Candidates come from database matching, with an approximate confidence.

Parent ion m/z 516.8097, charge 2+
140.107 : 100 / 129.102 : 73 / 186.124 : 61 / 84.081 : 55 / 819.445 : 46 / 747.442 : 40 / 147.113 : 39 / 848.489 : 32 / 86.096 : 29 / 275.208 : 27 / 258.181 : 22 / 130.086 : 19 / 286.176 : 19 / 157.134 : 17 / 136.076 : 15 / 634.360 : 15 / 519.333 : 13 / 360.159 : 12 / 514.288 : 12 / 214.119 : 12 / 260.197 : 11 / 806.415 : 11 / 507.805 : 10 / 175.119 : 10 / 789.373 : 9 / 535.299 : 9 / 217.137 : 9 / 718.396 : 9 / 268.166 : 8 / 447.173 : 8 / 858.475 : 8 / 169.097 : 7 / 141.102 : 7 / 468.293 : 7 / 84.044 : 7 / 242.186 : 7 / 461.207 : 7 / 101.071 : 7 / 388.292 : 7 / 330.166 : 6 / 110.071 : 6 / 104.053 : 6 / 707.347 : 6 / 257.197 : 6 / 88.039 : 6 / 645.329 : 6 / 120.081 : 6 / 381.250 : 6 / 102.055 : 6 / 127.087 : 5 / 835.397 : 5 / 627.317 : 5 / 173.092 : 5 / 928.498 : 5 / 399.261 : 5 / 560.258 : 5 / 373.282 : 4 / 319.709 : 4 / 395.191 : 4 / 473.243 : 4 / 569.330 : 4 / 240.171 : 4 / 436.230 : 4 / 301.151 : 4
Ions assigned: y1 +K = 147.11, y2 +K = 275.21, y3 +I = 388.29, y4 +M = 519.33, y5 +D = 634.36, y6 +L = 747.44, y7 +T = 848.49, b2 +K(+56.03)T = 286.18, b3 +L = 399.26, b4 +D = 514.29, b5 +M = 645.33, y1-18 = 129.10, y1-17 = 130.09, y2-18 = 257.20, b2-18 = 268.17, b3-18 = 381.25, b5-18 = 627.32, a1 = 157.13, a2 = 258.18, p-18^2 = 507.81, internal TLD = 330.17, internal LDM = 360.16, internal TLDM = 461.21, internal LDMI = 473.24, immonium K-17 = 84.08, immonium L/I = 86.10, immonium D = 88.04, immonium M = 104.05
Candidate: K(+56.03)TLDMIKK
Conf.: more likely than not
Could also be: (+56.03)-KTLDMIKK [less likely]
Positional isomers that this scan does not fully resolve.

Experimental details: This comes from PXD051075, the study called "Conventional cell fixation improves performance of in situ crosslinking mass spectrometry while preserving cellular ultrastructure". Organisms in this study: Escherichia coli and Homo sapiens. Sample details: strain: A549; material: cells; treatment: no fixation; dose: 1 mM labeling reagent; time: 30 min labeling; medium: Ham's F-12K with 10% FBS. Digested with trypsin. Fragmentation was carried out by HCD, with Orbitrap Eclipse as the instrument.